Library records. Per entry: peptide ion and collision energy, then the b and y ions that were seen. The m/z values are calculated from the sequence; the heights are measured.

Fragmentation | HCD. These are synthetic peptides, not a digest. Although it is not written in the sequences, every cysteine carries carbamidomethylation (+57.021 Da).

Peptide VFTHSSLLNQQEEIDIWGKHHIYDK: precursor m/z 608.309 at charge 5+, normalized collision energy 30
147.113	40	y1
262.140	22	y2
330.161	6	b6^2
338.177	9	y5^2
406.706	8	y6^2
425.203	57	y3
485.251	8	b4
499.264	31	y8^2
500.267	9	b9^2
538.287	24	y4
564.296	11	b10^2
572.283	10	b5
592.304	100	y9^2
648.846	53	y10^2
659.315	21	b6
675.346	32	y5
706.359	86	y11^2
718.352	9	y17^3
762.902	46	y12^2
772.399	82	b7
812.405	39	y6
827.423	65	y13^2
885.483	43	b8
891.944	52	y14^2
955.973	28	y15^2
997.521	30	y8
999.526	20	b9
1183.601	21	y9

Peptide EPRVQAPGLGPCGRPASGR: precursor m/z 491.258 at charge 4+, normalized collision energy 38
175.119	18	y1
227.103	3	b2
319.828	9	y9^3
350.696	5	y7^2
427.888	9	y13^3
430.711	19	y8^2
479.238	32	y9^2
487.262	29	y5
507.749	88	y10^2
564.291	31	y11^2
592.801	100	y12^2
610.331	10	b5
611.660	5	y18^3
641.328	74	y13^2
676.846	6	y14^2
681.368	13	b6
835.442	11	b8

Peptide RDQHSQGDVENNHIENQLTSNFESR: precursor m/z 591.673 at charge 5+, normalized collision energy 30
175.119	6	y1
262.151	32	y2
269.130	12	b4^2
269.635	6	y4^2
272.135	13	b2
312.646	7	b5^2
376.675	15	b6^2
391.194	22	y3
400.194	6	b3
405.186	10	b7^2
462.700	55	b8^2
506.554	34	b13^3
512.234	22	b9^2
537.253	16	b4
538.262	40	y4
544.249	21	b14^3
576.755	17	b10^2
587.263	57	b15^3
624.285	6	b5
625.277	100	b16^3
633.777	9	b11^2
652.305	38	y5
667.963	69	b17^3
690.798	21	b12^2
739.337	85	y6
739.341	85	b19^3
759.327	18	b13^2
815.869	12	b14^2
840.385	98	y7
880.391	14	b15^2
924.392	6	b8
937.412	32	b16^2
953.469	8	y8
1001.442	20	b17^2

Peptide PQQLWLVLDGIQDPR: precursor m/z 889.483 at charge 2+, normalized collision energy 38
175.119	10	y1
226.119	22	b2
272.172	100	y2
354.177	25	b3
387.199	1	y3
467.261	8	b4
628.341	1	y5
653.341	3	b5
685.363	12	y6
766.425	2	b6
800.390	3	y7
913.474	5	y8
1012.542	5	y9
1125.626	5	y10
1311.706	4	y11
1424.790	1	y12
1552.848	1	y13

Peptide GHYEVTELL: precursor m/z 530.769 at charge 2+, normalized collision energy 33
132.102	73	y1
195.088	31	b2
245.186	44	y2
344.158	4	b6^2
358.151	36	b3
408.680	2	b7^2
487.194	67	b4
586.262	63	b5
687.310	31	b6
816.352	100	b7
929.436	23	b8

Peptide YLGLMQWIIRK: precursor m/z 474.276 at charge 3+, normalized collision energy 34
147.113	57	y1
277.155	21	b2
303.214	19	y2
334.176	11	b3
416.298	36	y3
447.260	10	b4
487.784	29	y7^2
529.382	50	y4
544.326	17	y8^2
572.837	65	y9^2
629.379	28	y10^2
715.461	100	y5
843.520	48	y6
974.560	35	y7

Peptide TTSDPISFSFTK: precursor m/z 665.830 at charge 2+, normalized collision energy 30
147.113	37	y1
203.103	50	b2
248.160	10	y2
395.229	8	y3
405.162	12	b4
463.753	44	y8^2
482.261	13	y4
615.298	10	b6
629.329	15	y5
716.361	49	y6
829.445	14	y7
926.498	100	y8
1041.525	19	y9
1128.557	57	y10

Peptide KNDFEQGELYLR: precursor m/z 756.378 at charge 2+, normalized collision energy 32
175.119	58	y1
243.145	30	b2
288.203	22	y2
358.172	45	b3
451.266	30	y3
474.707	1	b8^2
505.241	10	b4
564.350	47	y4
577.796	1	y9^2
634.283	15	b5
692.331	1	y11^2
693.393	13	y5
750.414	100	y6
762.342	7	b6
819.363	2	b7
878.473	78	y7
948.406	7	b8
1007.516	71	y8
1061.490	6	b9
1154.584	70	y9
1224.553	5	b10
1269.611	67	y10
1337.637	3	b11
1383.654	87	y11

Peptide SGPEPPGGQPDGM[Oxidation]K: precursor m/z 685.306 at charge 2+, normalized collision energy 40
145.061	8	b2
147.113	24	y1
242.114	75	b3
294.148	4	y2
351.170	32	y3
371.156	31	b4
451.705	43	y9^2
466.197	4	y4
500.232	100	y10^2
563.249	55	y5
565.262	6	b6
622.283	3	b7
748.329	6	y7
805.351	19	y8
807.363	19	b9
902.404	49	y9
904.416	8	b10
999.456	58	y10

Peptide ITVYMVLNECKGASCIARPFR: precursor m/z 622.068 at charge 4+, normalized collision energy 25
175.119	4	y1
215.139	38	b2
314.207	3	b3
419.240	2	y3
477.271	2	b4
555.936	9	y14^3
567.795	7	y10^2
593.631	16	y15^3
608.311	7	b5
626.654	38	y16^3
670.334	57	y17^3
676.341	11	b11^2
724.689	100	y18^3
757.711	100	y19^3
776.380	5	y13^2
791.394	56	y20^3
833.401	13	y14^2
889.943	11	y15^2
939.477	8	y16^2
1004.997	7	y17^2

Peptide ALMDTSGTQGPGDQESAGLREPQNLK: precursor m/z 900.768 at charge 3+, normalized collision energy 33
147.113	27	y1
185.128	88	b2
260.197	13	y2
316.169	9	b3
374.240	25	y3
431.196	24	b4
532.244	11	b5
599.351	38	y5
606.838	9	y11^2
728.394	9	y6
735.389	24	y13^2
821.413	12	y15^2
869.940	83	y16^2
898.450	100	y17^2
962.480	16	y18^2
997.579	12	y8
1041.514	22	y20^2
1135.554	14	y22^2
1212.670	20	y11
1469.771	14	y13

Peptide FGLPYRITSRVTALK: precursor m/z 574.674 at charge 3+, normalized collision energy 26
147.113	77	y1
205.097	8	b2
260.197	13	y2
318.181	4	b3
331.234	26	y3
474.769	11	b8^2
518.285	20	b9^2
696.393	29	b12^2
702.920	55	y12^2
731.912	51	b13^2
759.462	6	y13^2
774.483	16	y7
787.972	18	y14^2
788.454	100	b14^2
948.530	13	b8
1035.562	10	b9

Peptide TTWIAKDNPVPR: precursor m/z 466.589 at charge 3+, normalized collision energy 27
203.103	24	b2
234.650	6	y4^2
272.172	33	y2
371.240	1	y3
389.182	3	b3
413.233	9	y7^2
448.751	38	y8^2
468.293	15	y4
502.266	1	b4
505.293	46	y9^2
563.798	1	b10^2
582.336	9	y5
598.333	100	y10^2
648.857	5	y11^2
697.363	12	y6
816.425	1	b7
825.458	5	y7
896.495	17	y8
930.468	1	b8
1009.579	1	y9